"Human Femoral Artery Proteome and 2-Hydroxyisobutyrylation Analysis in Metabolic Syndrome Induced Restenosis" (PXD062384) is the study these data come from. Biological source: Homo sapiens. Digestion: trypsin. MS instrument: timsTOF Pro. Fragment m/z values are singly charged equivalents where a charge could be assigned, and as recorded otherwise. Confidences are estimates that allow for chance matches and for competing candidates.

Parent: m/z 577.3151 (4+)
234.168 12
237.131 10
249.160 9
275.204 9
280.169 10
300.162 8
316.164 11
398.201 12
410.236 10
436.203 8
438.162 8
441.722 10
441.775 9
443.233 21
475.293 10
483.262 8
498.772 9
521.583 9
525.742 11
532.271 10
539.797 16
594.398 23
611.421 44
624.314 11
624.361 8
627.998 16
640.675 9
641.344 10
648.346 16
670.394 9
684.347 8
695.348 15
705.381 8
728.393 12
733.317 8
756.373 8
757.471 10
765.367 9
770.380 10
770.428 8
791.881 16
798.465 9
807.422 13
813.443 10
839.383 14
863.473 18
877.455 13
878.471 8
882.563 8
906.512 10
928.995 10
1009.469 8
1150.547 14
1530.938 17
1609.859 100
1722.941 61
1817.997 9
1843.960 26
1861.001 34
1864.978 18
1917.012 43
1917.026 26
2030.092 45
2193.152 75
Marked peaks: {"249.160": "a2", "441.775": "y7^2", "594.398": "y5-NH3", "611.421": "y5", "798.465": "b7", "882.563": "y7", "1609.859": "y13", "1722.941": "y14", "1917.012": "y16", "2030.092": "y17", "2193.152": "y18"}
Possible identities: {"LYIGHLTTLC[Carbamidomethyl]HDRDPLILR": "90%"}
Modified residues: carbamidomethylation on C10
Molecular formula: C103H168N30O28S
Calculated monoisotopic mass: 2305.2365 Da
Mass error: -2.3 ppm
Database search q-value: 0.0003
Organism: Homo sapiens
Precursor neutral mass: 2305.231 Da